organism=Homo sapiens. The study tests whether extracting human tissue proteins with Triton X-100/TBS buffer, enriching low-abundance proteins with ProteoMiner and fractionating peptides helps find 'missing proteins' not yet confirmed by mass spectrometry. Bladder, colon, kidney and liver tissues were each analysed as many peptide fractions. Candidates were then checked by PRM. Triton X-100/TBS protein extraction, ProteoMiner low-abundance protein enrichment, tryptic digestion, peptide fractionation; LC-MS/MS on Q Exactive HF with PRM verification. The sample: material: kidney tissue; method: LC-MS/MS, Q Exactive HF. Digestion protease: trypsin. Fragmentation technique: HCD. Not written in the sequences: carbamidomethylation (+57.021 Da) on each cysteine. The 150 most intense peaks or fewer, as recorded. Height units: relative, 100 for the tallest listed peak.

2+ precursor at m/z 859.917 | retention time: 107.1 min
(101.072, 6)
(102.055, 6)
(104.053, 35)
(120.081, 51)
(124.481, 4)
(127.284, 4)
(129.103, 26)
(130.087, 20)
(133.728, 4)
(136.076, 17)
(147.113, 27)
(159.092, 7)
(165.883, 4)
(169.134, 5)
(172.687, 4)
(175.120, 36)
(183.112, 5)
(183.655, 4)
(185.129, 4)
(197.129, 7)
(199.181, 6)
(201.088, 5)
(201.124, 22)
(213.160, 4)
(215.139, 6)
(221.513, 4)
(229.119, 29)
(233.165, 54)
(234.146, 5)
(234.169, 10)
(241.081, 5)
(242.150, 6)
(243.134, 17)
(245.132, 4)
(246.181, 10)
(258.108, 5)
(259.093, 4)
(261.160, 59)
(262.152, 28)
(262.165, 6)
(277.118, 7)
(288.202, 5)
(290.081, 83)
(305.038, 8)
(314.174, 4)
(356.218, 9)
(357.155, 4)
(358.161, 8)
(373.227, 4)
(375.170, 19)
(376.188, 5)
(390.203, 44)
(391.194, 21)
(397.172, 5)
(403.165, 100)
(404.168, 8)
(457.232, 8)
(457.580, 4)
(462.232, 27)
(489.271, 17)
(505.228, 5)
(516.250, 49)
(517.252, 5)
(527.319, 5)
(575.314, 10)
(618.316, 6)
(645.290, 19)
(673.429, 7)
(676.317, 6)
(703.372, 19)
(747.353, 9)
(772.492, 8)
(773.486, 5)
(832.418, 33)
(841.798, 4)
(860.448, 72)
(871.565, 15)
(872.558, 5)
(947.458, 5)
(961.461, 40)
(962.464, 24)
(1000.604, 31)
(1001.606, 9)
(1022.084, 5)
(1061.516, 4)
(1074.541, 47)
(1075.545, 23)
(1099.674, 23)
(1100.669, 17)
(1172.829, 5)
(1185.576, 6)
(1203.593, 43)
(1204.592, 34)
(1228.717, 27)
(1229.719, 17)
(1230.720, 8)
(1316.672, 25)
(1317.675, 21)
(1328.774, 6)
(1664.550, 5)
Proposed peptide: [Carbamyl]-DMLLELEEQLAESR (0.99)
Mods: carbamylation on the N-terminus
Calculated mass: 1717.8193 Da
Cleavages seen: 12 of 13
Protein match: Leucine-rich repeat flightless-interacting protein 1 (LRRFIP1, Q32MZ4)
Residues: 197-210
Taxon: Homo sapiens
Measured neutral mass: 1717.819 Da
Peak assignments:
y1: 175.12
y2: 262.15
y3: 391.19
y4: 462.23
y5: 575.31
y6: 703.37
y7: 832.42
y8: 961.46
y9: 1074.54
y10: 1203.59
y11: 1316.67
b2: 290.08
b3: 403.17
b4: 516.25
b5: 645.29
y10-H2O: 1185.58
a3: 375.17
internal LA: 185.13
internal AE: 201.09
internal LE-CO: 215.14
internal EE-H2O: 241.08
internal QL: 242.15
internal LE: 243.13
internal ML: 245.13
internal EQ: 258.11
internal EE: 259.09
internal LAE: 314.17
internal LLE: 356.22
immonium Q: 101.07
immonium E: 102.06
immonium M: 104.05
b3+i: 404.17
b4+i: 517.25
y8+i: 962.46
y9+i: 1075.55
y10+i: 1204.59
y11+i: 1317.68